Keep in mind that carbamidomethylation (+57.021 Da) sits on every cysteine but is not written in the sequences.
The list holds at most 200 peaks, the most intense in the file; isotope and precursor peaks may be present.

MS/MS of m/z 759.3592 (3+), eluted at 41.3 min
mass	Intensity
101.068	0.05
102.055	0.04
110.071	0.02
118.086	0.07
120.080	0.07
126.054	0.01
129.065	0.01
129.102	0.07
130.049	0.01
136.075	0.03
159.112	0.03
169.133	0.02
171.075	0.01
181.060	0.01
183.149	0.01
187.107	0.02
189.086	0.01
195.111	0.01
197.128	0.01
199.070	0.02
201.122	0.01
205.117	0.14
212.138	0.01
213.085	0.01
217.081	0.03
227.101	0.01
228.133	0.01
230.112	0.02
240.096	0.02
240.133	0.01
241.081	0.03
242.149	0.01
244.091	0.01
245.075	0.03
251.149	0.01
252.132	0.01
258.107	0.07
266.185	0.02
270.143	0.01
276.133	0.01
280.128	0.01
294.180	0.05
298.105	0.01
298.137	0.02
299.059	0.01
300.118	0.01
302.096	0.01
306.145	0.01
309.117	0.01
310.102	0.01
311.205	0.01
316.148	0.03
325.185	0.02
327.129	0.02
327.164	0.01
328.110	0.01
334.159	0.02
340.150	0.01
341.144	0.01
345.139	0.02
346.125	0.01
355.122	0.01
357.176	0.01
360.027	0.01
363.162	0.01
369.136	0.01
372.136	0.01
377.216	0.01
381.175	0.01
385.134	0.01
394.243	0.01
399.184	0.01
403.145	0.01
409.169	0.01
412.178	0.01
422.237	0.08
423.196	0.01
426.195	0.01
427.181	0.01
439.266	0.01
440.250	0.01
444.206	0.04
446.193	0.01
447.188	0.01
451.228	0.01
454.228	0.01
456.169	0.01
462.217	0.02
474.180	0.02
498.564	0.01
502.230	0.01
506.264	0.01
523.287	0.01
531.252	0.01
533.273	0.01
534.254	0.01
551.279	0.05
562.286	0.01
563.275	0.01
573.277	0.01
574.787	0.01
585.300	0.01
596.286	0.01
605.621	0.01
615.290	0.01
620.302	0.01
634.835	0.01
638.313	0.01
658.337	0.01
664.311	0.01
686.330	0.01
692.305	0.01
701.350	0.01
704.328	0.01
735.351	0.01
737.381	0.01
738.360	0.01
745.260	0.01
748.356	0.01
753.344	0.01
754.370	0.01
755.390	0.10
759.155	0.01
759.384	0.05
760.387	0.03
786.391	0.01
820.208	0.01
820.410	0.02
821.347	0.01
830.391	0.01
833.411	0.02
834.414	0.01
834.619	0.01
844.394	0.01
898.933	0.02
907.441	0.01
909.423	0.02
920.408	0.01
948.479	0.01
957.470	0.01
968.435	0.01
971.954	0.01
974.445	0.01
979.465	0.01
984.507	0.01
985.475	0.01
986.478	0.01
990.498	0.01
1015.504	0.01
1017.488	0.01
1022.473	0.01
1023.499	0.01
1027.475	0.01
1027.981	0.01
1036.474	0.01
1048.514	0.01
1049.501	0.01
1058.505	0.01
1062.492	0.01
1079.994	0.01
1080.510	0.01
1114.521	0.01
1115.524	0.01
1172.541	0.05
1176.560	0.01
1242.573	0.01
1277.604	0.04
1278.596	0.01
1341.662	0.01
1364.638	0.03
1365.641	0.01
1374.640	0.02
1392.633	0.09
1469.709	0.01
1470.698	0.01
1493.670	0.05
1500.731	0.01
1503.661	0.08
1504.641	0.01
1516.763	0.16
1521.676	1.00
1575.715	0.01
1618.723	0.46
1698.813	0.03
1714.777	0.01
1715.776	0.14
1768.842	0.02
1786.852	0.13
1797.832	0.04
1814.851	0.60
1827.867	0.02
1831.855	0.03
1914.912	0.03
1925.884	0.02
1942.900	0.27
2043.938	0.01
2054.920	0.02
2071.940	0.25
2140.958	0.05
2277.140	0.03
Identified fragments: [(118.086, "y1"), (205.117, "y2"), (334.159, "y3"), (462.217, "y4"), (658.337, "y6"), (755.390, "y7"), (1575.715, "y14"), (245.075, "b2"), (346.125, "b3"), (403.145, "b4"), (474.180, "b5"), (701.350, "b7"), (830.391, "b8"), (1172.541, "b11"), (615.290, "b12 2+"), (1392.633, "b13"), (1521.676, "b14"), (1618.723, "b15"), (1715.776, "b16"), (1814.851, "b17"), (1942.900, "b18"), (971.954, "b18 2+"), (2071.940, "b19"), (1036.474, "b19 2+"), (1079.994, "b20 2+"), (187.107, "y2-H2O"), (316.148, "y3-H2O"), (444.206, "y4-H2O"), (737.381, "y7-H2O"), (738.360, "y7-NH3"), (957.470, "y18-NH3 2+"), (328.110, "b3-H2O"), (385.134, "b4-H2O"), (456.169, "b5-H2O"), (1503.661, "b14-H2O"), (1504.641, "b14-NH3"), (1797.832, "b17-NH3"), (1925.884, "b18-NH3"), (2054.920, "b19-NH3"), (1027.475, "b19-H2O 2+"), (2140.958, "b20-H2O"), (217.081, "a2"), (1364.638, "a13"), (1493.670, "a14"), (1786.852, "a17"), (1914.912, "a18"), (2043.938, "a19"), (129.065, "int GA"), (169.133, "int PV-CO"), (195.111, "int PP"), (197.128, "int PV"), (227.101, "int EP"), (228.133, "int VQ"), (230.112, "int TGA"), (240.096, "int QE-H2O"), (244.091, "int ADG"), (258.107, "int QE"), (294.180, "int PPV"), (325.185, "int PVQ"), (327.129, "int QES-H2O"), (345.139, "int QES"), (357.176, "int VQE"), (422.237, "int PPVQ"), (447.188, "int GYEP"), (454.228, "int PVQE"), (551.279, "int PPVQE"), (638.313, "int PPVQES"), (102.055, "imm(E)"), (136.075, "imm(Y)"), (1365.641, "a13 iso1")]
Best candidate: DETGAKVERADGYEPPVQESV (99%)
Calculated mass: 2275.0604 Da; Cleavages seen: 16 of 20; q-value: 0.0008; From protein: Small ribosomal subunit protein eS1 (Rps3a, P97351); Residues: 244-264; Protein's organism: Mus musculus; Neutral mass: 2275.056 Da; Order not fixed by the main ion series: D1-E2, K6-V7, R9-D11

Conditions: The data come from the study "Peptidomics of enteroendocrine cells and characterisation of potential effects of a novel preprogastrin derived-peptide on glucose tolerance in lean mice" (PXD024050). Material from Mus musculus was analysed. The samples were not digested with a protease. The experiment used Q Exactive as its mass spectrometer.